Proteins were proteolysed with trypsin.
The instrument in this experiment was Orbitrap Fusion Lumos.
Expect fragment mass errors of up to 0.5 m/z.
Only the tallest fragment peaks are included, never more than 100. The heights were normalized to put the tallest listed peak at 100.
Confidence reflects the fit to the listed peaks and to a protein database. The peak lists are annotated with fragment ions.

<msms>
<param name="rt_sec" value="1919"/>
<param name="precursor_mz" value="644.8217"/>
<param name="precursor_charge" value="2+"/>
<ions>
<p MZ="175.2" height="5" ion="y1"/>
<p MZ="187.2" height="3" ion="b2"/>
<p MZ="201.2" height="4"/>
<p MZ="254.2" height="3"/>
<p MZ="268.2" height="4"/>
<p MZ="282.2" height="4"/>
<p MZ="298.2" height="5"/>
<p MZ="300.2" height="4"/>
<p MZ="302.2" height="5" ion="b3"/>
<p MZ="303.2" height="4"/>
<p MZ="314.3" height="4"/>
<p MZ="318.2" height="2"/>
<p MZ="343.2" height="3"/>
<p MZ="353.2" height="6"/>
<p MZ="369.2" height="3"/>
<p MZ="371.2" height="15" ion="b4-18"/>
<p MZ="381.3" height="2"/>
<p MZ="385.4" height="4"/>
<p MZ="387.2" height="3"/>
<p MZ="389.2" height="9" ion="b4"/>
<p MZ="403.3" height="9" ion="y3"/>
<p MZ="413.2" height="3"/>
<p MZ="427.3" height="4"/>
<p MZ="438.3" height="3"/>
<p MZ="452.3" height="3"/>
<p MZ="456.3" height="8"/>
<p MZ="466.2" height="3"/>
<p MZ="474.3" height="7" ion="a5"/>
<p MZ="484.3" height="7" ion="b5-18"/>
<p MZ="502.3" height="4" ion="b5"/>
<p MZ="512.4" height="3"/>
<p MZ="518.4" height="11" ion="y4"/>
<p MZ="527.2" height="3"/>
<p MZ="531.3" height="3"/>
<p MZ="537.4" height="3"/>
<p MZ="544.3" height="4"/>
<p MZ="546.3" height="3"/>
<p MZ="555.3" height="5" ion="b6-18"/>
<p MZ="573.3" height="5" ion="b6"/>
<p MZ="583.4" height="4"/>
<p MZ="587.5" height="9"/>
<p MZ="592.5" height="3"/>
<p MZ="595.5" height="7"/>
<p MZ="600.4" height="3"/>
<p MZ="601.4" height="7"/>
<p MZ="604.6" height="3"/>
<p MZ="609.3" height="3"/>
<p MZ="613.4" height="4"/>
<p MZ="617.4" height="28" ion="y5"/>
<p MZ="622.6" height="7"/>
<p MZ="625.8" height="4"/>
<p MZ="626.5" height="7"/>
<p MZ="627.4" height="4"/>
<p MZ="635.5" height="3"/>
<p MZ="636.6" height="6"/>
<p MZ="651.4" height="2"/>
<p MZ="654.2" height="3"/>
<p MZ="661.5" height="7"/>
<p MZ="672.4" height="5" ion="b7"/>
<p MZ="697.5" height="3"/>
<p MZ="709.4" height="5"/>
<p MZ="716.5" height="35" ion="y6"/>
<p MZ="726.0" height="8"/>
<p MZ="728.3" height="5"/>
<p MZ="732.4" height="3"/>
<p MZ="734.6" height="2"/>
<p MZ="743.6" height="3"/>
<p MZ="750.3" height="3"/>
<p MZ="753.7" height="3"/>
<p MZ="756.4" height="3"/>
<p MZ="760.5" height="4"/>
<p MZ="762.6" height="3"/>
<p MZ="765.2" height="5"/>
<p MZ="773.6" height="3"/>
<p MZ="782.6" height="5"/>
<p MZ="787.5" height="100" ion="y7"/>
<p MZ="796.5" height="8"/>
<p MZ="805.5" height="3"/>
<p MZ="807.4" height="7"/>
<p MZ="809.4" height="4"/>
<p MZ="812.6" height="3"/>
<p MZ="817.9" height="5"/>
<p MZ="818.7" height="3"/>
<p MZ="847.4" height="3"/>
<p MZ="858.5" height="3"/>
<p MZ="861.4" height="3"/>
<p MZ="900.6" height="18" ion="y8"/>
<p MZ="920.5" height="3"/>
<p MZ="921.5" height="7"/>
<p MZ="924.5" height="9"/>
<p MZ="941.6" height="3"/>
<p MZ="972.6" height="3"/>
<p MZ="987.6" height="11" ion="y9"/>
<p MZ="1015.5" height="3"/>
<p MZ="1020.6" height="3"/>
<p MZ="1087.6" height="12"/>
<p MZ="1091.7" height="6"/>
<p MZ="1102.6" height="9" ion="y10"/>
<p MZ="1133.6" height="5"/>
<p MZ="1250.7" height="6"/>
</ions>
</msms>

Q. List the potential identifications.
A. ADDSIAVVDLDR
Match confidence: 0.99
Next best: -

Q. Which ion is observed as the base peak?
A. That peak, m/z 787.5, is y7: the last 7 residues (AVVDLDR), charge 1+.